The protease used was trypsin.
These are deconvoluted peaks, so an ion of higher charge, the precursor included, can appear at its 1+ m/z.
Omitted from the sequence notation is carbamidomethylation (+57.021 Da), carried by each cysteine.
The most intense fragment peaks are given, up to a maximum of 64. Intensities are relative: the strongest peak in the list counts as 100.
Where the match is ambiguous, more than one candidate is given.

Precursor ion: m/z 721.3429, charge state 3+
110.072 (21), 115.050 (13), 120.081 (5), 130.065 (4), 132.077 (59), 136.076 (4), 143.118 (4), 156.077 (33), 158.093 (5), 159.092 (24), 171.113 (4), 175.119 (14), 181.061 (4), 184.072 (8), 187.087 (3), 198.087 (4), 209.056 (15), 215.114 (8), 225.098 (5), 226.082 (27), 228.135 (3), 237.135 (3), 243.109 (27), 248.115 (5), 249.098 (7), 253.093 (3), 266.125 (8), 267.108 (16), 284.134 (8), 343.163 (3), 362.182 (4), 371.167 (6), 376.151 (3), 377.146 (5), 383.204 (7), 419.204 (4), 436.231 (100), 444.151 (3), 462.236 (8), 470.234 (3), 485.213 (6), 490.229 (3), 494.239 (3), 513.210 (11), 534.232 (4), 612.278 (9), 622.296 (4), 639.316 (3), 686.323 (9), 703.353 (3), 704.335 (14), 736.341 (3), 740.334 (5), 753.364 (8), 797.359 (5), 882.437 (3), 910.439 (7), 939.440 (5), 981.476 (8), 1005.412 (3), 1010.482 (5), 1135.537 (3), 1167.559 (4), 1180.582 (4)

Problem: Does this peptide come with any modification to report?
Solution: No, none to report.

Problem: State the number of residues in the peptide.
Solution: Length: 18 residues.

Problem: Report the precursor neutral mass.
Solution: Result 2161.007 Da; calc: (m/z − 1.00728) × 3.

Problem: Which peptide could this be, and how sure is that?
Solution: NQPYDHVQGLAWNQQVQH
Probability correct: 0.99

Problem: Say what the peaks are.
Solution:
y(1)	156.08
y(2)	284.13
y(3)	383.20
y(5)	639.32
y(6)	753.36
y(7)	939.44
y(8)	1010.48
y(10)	1180.58
b(2)	243.11
y(2)-H2O	266.13
y(2)-NH3	267.11
y(4)-NH3	494.24
y(5)-NH3	622.30
y(6)-NH3	736.34
b(2)-H2O	225.10
b(2)-NH3	226.08
b(4)-H2O	485.21
a(2)	215.11
int. NQQ	371.17
int. PYD	376.15
int. NQQV	470.23
int. PYDH	513.21
int. PYDHV	612.28
int. PYDHVQ	740.33
H immonium	110.07
Y immonium	136.08
W immonium	159.09